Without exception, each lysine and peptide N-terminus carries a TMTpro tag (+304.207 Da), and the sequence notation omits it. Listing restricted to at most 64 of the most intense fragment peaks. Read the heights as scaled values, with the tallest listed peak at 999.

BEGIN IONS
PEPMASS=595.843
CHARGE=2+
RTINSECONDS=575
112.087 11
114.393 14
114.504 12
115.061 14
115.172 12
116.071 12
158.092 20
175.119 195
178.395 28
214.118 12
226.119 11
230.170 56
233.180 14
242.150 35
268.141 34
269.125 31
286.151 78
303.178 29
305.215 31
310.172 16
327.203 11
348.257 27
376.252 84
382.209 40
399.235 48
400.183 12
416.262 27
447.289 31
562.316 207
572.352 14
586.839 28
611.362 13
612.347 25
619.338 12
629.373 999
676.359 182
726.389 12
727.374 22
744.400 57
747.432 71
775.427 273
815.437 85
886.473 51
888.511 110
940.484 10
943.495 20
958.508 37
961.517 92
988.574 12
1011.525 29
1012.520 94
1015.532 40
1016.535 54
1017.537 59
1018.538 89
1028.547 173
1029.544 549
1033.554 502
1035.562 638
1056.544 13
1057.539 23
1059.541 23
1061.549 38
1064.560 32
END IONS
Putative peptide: AADGGVLQR
Match confidence: 99%
Lower-ranked matches: none close
PTMs: only the fixed ones
Calculated mass: 1189.6740 Da
Explained intensity: 49%
Protein: 3,4-dihydroxy-2-butanone 4-phosphate synthase (RIB3, Q99258)
Protein positions: 137-145
Protein's organism: Saccharomyces cerevisiae
Annotation: y6 629.373; b6 775.427; b3 562.316; y1 175.119; b5 676.359; b7 888.511; y8 815.437; b1 376.252; y2-NH3 286.151; a6 747.432; y7 744.400; y3-NH3 399.235; int(LQ) 242.150; b2 447.289; cleaved tag 305.215; y2 303.178; parent-H2O++ 586.839; a1 348.257; y3 416.262; y6-NH3 612.347; y7-NH3 727.374; y1-NH3 158.092; y5 572.352; b4 619.338; int(GGV) 214.118; y7-H2O 726.389; int(GGVL) 327.203; imm(R-NH3) 112.087

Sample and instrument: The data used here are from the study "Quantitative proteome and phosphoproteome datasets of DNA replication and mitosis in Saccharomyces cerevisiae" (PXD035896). The sample derives from Saccharomyces cerevisiae. The sample: strain: W303; material: cells; genotype: wild type; medium: YEPD (yeast extract, peptone, glucose); method: TMT isobaric labelling. Enzyme: trypsin. Fragment ions were generated by HCD.